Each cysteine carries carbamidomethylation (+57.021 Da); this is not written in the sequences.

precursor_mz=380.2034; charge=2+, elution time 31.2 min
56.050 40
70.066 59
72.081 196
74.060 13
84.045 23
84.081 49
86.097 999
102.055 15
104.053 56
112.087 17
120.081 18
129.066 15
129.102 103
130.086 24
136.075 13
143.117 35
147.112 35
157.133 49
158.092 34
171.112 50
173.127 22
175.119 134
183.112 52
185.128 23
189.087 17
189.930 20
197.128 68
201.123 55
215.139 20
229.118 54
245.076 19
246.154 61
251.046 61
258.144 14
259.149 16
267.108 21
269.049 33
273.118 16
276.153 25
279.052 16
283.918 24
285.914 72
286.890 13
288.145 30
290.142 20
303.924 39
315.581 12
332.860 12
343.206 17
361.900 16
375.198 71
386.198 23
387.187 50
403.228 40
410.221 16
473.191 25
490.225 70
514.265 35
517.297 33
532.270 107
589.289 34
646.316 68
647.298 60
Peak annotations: 175.119 = y1, 246.154 = y2, 375.198 = y3, 490.225 = y4, 589.289 = y5, 646.316 = y6, 171.112 = b2, 158.092 = y1-NH3, 473.191 = y4-NH3, 143.117 = a2, 245.076 = internal DE, 72.081 = imm V, 84.045 = imm E-H2O, 86.097 = imm L/I, 102.055 = imm E, 112.087 = imm R-NH3
Possible identities:
- LGVDEAR: 99%
Chemical formula: C31H54N10O12
Precursor mass error: -0.0 ppm
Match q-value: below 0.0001
From protein: Uroporphyrinogen decarboxylase (hemE, A0ABM5LUQ1)
Organism: Bacillus atrophaeus
Precursor neutral mass: 758.392 Da

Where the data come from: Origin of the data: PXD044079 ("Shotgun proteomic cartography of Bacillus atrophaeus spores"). The sample under study is from Bacillus atrophaeus ATCC 9372. The sample: strain: ATCC 9372; material: spores; extract: SDS-PAGE single band, trypsin digest. Digestion: trypsin. Note that the instrument was Q Exactive HF.